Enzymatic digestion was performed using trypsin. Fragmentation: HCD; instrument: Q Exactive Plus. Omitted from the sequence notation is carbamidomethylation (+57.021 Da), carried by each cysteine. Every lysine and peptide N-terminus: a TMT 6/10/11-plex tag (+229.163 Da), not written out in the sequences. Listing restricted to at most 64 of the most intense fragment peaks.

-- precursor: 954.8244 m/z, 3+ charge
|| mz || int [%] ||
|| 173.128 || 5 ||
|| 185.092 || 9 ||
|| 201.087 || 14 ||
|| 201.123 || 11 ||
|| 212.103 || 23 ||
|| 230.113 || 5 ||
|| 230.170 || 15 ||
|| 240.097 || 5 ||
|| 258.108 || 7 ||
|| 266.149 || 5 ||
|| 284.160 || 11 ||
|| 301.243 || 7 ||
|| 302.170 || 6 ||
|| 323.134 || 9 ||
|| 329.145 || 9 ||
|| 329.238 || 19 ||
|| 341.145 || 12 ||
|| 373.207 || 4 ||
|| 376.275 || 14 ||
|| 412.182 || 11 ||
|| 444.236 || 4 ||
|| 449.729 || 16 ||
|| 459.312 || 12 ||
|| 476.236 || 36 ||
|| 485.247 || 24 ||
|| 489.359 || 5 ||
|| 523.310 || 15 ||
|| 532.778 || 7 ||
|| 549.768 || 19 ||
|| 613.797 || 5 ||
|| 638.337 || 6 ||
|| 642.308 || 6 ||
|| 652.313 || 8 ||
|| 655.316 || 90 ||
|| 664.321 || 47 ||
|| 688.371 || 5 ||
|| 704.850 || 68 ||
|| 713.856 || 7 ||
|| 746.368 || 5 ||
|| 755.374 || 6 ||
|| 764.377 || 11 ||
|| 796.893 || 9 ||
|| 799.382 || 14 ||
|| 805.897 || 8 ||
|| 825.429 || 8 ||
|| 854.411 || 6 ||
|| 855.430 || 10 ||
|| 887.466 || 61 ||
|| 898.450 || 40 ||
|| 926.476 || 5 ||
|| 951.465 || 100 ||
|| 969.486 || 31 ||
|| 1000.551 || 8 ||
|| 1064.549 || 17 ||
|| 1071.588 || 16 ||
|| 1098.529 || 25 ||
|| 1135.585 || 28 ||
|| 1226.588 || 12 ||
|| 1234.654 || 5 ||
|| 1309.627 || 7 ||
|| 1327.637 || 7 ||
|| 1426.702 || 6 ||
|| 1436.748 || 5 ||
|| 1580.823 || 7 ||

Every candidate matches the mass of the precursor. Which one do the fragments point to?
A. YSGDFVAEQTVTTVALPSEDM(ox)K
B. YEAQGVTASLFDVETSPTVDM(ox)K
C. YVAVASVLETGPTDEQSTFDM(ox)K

Answer: A

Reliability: 99%
Assignments: 230.170 intact tag | 284.160 int. TVT-H2O | 302.170 int. TVT | 329.145 int. AEQ | 373.207 int. TTVA | 376.275 y1 | 444.236 y6-CH4SO^2+ | 459.312 y2-CH4SO | 476.236 y6^2+ | 523.310 y2 | 532.778 y7^2+ | 638.337 y3 | 652.313 b4 | 799.382 b5 | 854.411 y5 | 887.466 y6-CH4SO | 898.450 b6 | 951.465 y6 | 969.486 b7 | 1000.551 y7-CH4SO | 1064.549 y7 | 1071.588 y8-CH4SO | 1098.529 b8 | 1135.585 y8 | 1226.588 b9 | 1234.654 y9 | 1309.627 b10-H2O | 1327.637 b10 | 1426.702 b11 | 1436.748 y11